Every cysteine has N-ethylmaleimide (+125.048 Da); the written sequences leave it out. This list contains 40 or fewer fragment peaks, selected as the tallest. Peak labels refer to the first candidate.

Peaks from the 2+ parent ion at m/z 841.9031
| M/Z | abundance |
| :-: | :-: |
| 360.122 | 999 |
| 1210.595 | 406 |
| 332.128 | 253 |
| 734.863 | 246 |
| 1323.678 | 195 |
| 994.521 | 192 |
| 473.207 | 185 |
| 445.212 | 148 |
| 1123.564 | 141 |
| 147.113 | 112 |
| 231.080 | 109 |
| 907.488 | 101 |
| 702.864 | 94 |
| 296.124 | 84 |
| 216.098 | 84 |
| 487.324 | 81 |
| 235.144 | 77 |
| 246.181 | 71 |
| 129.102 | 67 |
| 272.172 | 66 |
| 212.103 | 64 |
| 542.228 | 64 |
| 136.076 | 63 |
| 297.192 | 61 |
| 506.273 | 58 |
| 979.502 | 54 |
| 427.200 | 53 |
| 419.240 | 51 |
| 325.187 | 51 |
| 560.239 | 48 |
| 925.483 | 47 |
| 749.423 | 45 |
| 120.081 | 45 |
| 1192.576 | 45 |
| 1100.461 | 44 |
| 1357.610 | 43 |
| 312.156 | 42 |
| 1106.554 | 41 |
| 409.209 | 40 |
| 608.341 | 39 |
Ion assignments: 147.113 (y1 +K), 246.181 (y2 +V), 487.324 (y4 +QL), 749.423 (y6 +FD), 907.488 (y8 +GT), 994.521 (y9 +S), 1123.564 (y10 +E), 1210.595 (y11 +S), 1323.678 (y12 +I), 231.080 (b2 +[Delta:H(2)C(2)]-M[Oxidation]G), 360.122 (b3 +E), 473.207 (b4 +I), 560.239 (b5 +S), 129.102 (y1-H2O), 1192.576 (y11-H2O), 296.124 (b3-CH4SO), 409.209 (b4-CH4SO), 542.228 (b5-H2O), 332.128 (a3), 445.212 (a4), 120.081 (immonium F)
ID: [Delta:H(2)C(2)]-M[Oxidation]GEISESGTFDQLVK - 0.90
Mods: an acetaldehyde adduct on the N-terminus and oxidation on M1; Calculated mass: 1681.7869 Da; Precursor error: +2.8 ppm; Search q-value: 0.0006; Neutral mass: 1681.792 Da; Residues whose order the peaks leave open: M1-G2, G8-T9, F10-D11, Q12-L13

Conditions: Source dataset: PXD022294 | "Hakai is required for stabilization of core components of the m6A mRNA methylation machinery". Species sampled: Drosophila melanogaster. The sample: strain: S2R+; material: cells; genotype: control knockdown (lacZ dsRNA). Proteins were proteolysed with trypsin. Instrument = Q Exactive Plus; fragmentation = HCD.